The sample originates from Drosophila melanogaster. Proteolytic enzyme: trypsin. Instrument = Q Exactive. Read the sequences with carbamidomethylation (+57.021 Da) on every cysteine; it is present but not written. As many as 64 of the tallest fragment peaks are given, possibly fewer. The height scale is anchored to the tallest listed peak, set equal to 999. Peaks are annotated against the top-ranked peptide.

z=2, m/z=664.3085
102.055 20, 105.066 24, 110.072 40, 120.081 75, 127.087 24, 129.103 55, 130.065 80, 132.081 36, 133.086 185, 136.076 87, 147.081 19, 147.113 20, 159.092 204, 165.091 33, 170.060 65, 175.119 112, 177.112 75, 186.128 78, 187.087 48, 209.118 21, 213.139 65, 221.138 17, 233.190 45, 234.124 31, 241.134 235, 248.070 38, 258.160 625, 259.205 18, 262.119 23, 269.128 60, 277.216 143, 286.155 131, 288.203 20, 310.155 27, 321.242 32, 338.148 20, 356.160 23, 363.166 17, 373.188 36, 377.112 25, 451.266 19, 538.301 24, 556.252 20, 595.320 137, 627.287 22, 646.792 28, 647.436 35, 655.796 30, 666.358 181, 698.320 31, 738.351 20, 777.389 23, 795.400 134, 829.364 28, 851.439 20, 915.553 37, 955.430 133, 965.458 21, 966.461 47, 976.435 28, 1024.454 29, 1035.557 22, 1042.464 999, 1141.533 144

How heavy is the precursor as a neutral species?
The m/z less the proton mass (1.00728), all multiplied by 2, is 1326.602 Da.

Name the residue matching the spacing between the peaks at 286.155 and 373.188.
Measured gap 87.033 versus residue mass 87.032: a match to serine (S).

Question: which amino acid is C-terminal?
That is arginine (R).

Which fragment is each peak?
175.119: y1, 288.203: y2, 451.266: y3, 538.301: y4, 595.320: y5, 666.358: y6, 795.400: y7, 955.430: y8, 1042.464: y9, 1141.533: y10, 286.155: b2, 373.188: b3, 777.389: y7-18, 1024.454: y9-18, 258.160: a2, 655.796: parent-17(2+), 248.070: SC internal, 377.112: SCE internal, 102.055: immonium E, 136.076: immonium Y, 159.092: immonium W

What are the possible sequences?
WVSCEAGSYIR
Probability: 99%

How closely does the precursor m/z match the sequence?
Expected m/z 664.3086; deviation -0.2 ppm.

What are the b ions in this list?
b2 and b3.